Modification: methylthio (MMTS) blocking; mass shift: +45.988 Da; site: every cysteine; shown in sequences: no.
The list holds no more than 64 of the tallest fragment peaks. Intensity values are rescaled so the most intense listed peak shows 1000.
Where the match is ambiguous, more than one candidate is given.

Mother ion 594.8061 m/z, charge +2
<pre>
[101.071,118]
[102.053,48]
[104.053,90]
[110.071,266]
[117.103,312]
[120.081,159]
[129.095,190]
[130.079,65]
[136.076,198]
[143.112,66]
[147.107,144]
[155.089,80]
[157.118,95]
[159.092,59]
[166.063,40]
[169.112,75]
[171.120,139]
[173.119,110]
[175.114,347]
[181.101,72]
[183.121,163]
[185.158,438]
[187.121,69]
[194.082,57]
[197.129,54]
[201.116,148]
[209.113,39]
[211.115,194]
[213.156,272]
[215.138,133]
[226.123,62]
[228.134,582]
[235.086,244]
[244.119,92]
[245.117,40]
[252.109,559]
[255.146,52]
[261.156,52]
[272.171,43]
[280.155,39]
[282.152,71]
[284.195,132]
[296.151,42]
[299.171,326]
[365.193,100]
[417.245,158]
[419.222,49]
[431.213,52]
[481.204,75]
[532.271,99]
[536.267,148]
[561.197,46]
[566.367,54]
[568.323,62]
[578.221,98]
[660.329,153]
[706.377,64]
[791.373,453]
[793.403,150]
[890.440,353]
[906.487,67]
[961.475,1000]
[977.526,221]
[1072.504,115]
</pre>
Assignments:
961.48: y8
228.13: b2
791.37: y6
890.44: y7
299.17: b3
417.25: y3
660.33: y5
536.27: y9-H2O++
101.07: imm(Q)
1072.50: y9-NH3
532.27: y4
104.05: imm(M)
Potential peptides:
1) VQAVMQDLER, very high, 99%
Monoisotopic mass: 1187.5969 Da; Mass error: +0.7 ppm; Share of listed intensity explained: 36%; Bond coverage: 6 of 9; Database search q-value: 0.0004; Protein's organism: Gallus gallus; Residues the ladder does not order: V1-Q2, L8-R10
Likely interfering peptide: IVALSSSLSNAK/2 at m/z 595.34, with b3 284.20, y4 419.22, y7 706.38, y8 793.40, y9 906.49, y10 977.53

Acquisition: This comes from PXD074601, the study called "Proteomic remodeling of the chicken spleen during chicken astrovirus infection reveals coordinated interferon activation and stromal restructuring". The sample is from Gallus gallus. Experimental condition: strain: specific-pathogen-free White Leghorn; material: spleen; time: 4 days post-infection. Enzymatic digestion was performed using trypsin. Instrument: Q Exactive.